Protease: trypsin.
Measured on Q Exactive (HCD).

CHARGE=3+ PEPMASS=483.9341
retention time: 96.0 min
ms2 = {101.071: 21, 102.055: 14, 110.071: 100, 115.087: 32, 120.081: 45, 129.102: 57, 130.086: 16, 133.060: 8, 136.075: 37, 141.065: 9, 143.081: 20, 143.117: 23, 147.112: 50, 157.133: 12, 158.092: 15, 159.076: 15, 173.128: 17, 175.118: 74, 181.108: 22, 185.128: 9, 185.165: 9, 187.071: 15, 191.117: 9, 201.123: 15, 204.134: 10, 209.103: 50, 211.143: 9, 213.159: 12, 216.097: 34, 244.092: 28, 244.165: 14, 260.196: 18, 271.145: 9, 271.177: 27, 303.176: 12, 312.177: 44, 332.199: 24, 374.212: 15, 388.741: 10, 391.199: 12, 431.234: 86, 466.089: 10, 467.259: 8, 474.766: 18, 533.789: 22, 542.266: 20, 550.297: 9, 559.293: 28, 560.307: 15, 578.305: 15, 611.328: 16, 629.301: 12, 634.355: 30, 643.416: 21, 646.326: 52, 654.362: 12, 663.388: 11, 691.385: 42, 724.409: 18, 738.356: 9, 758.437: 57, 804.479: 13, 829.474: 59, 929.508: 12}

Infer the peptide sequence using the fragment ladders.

The precursor at m/z 483.9341, charge 3+, has a neutral mass of 1448.780 Da.

The y series is read from the C-terminus and starts from water plus a proton (19.018):
y1 175.118: +156.100 = R
y2 303.176: +128.058 = Q
y3 374.212: +71.036 = A
y4 431.234: +57.022 = G
y5 559.293: +128.059 = Q
y6 646.326: +87.033 = S
y? 929.508: +283.182 = an unread stretch
The gap from the last y ion to the whole peptide (MH+) is 520.28, which corresponds to an unread stretch

Reading from the N-terminal end, the b series starts at a proton (1.007):
b2 143.081: +142.074 = a gap consistent with A + A
b? 578.305: +435.224 = an unread stretch
b? 691.385: +113.080 = L/I
b? 804.479: +113.094 = L/I

The complement of y 929.508 lies 378.21 from b 143.081: an unread stretch
The complement of y 929.508 lies 57.02 from b 578.305: G

These singly charged ions give only part of the sequence: [142.074][378.21]GLLSQGAQR. Each L may be isoleucine.

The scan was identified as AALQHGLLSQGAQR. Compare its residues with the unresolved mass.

142.074: AA, 142.074 by calculation
378.21: LQH, 378.202 by calculation
Whole peptide: calculated 1448.785 Da, measured 1448.780.

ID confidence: firm
Assigned peaks:
ion	m/z
y1	175.118
y2	303.176
y3	374.212
y4	431.234
y5	559.293
y6	646.326
y9	929.508
y10^2	533.789
y12^2	654.362
b2	143.081
b6	578.305
b7	691.385
b8	804.479
y1-NH3	158.092
y5-NH3	542.266
y6-NH3	629.301
a2	115.087
a7	663.388
imm Q	101.071
imm H	110.071